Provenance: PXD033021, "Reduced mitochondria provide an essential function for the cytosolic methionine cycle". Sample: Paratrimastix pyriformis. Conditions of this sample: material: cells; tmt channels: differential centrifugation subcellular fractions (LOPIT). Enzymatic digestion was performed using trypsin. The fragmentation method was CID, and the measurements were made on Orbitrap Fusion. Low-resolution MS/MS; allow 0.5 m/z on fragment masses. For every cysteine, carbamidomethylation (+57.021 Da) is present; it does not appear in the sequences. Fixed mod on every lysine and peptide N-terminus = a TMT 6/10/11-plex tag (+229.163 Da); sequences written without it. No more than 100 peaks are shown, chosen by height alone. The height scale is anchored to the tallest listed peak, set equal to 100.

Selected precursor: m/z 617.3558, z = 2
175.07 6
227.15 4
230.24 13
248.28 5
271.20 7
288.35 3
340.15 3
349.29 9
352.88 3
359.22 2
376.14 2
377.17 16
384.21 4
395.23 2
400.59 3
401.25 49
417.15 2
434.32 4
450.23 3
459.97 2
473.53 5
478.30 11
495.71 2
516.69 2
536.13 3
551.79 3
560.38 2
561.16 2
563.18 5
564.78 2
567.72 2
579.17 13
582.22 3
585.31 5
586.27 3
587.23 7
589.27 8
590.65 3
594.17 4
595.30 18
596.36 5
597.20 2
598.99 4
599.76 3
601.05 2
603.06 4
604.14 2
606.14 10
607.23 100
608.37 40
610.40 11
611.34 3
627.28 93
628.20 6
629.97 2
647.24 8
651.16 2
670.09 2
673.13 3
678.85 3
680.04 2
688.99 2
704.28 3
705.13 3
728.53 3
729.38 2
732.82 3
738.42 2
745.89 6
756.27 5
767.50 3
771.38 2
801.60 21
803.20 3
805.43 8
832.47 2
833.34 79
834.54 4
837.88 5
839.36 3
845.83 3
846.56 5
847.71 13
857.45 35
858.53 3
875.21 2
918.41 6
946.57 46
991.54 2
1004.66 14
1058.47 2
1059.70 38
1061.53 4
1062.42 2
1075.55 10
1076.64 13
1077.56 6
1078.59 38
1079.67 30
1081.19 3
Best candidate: FTEPEILR - 99%
PTMs: only the fixed ones; Molecular formula: C54[13C]4H93N12[15N]O16; Precursor mass error: +0.2 ppm; Intensity explained: 56%; Cleavages seen: 7 of 7; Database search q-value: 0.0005; Source protein: ATP-dependent RNA helicase DEAH13 (PAPYR_4964, A0ABQ8UIW9); Position in protein: 896-903; Taxon: Paratrimastix pyriformis; Precursor neutral mass: 1232.697 Da; Residues whose order the peaks leave open: none
Fragment ions: 175.07 y(1); 349.29 a(1); 377.17 b(1); 384.21 y(3)-NH3; 401.25 y(3); 450.23 a(2); 478.30 b(2); 579.17 a(3); 589.27 b(3)-H2O; 607.23 b(3); 610.40 y(5)-NH3; 611.34 y(5)-NH3 13C; 627.28 y(5); 628.20 y(5) 13C; 704.28 b(4); 738.42 y(6)-H2O; 805.43 a(5); 833.34 b(5); 834.54 b(5) 13C; 839.36 y(7)-H2O; 857.45 y(7); 858.53 y(7) 13C; 946.57 b(6); 1059.70 b(7)